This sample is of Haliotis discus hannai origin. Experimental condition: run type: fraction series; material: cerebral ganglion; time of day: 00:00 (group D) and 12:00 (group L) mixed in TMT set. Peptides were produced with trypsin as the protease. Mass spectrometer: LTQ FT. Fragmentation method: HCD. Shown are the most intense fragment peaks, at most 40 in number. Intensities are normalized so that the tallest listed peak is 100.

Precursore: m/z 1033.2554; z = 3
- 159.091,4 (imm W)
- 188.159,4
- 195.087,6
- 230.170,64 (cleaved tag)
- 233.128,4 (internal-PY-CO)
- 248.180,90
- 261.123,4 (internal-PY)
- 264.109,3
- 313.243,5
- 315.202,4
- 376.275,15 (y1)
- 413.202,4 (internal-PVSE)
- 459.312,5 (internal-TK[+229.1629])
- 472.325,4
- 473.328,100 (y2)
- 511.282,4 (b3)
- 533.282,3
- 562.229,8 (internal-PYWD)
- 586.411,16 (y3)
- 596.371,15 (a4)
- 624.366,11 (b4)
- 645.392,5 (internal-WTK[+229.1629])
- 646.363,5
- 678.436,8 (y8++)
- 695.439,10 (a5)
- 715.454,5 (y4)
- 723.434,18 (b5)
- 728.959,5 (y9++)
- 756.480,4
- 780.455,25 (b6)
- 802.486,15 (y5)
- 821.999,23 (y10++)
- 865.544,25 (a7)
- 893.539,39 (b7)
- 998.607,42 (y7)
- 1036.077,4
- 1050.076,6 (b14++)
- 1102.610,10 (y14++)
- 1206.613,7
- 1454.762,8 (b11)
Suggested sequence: [+229.1629]-HGSLVGIPYWDWTK[+229.1629]PVSELPK[+229.1629] at M+1 (0.99)
PTMs: a TMT 6/10/11-plex tag on the N-terminus, a TMT 6/10/11-plex tag on K14 and a TMT 6/10/11-plex tag on K21
Monoisotopic mass: 3095.7417 Da
Explained intensity: 78%
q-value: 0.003
From protein: Hemocyanin type 1 (A0A7R6RYX0)
Protein positions: 1766-1786
Observed mass: 3096.744 Da (M+1 peak)
Order not shown by the fragments: H1-S3, P8-D11, P15-V16